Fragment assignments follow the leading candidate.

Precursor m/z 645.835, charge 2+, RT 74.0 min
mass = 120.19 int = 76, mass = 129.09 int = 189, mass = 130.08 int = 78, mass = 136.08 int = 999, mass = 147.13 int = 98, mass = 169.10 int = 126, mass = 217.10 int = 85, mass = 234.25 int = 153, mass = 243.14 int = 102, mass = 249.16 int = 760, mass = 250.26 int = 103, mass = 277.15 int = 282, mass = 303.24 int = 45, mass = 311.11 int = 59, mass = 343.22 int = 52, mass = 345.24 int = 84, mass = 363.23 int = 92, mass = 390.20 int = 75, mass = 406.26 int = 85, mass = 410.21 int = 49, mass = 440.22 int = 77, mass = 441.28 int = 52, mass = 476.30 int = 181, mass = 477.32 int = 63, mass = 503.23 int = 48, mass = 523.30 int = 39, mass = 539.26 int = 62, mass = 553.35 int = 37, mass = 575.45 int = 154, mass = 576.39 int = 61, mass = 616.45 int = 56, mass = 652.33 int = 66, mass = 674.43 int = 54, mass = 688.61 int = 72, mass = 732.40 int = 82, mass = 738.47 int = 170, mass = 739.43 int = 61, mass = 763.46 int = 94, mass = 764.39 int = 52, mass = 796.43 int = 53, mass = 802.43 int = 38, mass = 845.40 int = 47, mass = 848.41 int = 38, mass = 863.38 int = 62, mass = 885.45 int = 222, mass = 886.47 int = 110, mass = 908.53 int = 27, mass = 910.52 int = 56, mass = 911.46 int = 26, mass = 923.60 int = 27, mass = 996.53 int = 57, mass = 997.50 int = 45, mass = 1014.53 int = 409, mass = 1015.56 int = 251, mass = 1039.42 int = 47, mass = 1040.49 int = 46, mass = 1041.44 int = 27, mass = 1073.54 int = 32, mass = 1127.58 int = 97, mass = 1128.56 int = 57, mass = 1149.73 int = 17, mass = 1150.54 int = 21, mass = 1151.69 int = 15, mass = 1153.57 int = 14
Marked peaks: 120.19 -> imm(F); 129.09 -> y1-H2O; 147.13 -> y1; 217.10 -> y2-NH3; 234.25 -> y2; 249.16 -> a2; 277.15 -> b2; 345.24 -> y3-H2O; 363.23 -> y3; 406.26 -> b3; 476.30 -> y4; 477.32 -> y4 isotope; 553.35 -> b4; 575.45 -> y5; 576.39 -> y5 isotope; 738.47 -> y6; 739.43 -> y6 isotope; 885.45 -> y7; 886.47 -> y7 isotope; 910.52 -> b7-H2O; 911.46 -> b7-H2O isotope; 996.53 -> y8-H2O; 1014.53 -> y8; 1015.56 -> y8 isotope; 1127.58 -> y9; 1128.56 -> y9 isotope
First choice: YLEFYVLESK (confident, 99%)
Mods: none | Bonds covered: 9 of 9 | Source protein: Sorting nexin-14 (SNX14, Q9Y5W7) | Residues: 617-626 | Species: Homo sapiens | Residues whose order the peaks leave open: none

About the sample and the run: The sample was obtained from Homo sapiens. Conditions of this sample: strain: HEK; material: cell lysate; extract: GFP-Trap immunoprecipitation, on-bead trypsin/LysC digest; time: 2 days after transfection. Protease: trypsin. Note that the data were acquired on Orbitrap Fusion with HCD fragmentation. Fragments were measured at unit resolution, so match them within 0.5 m/z.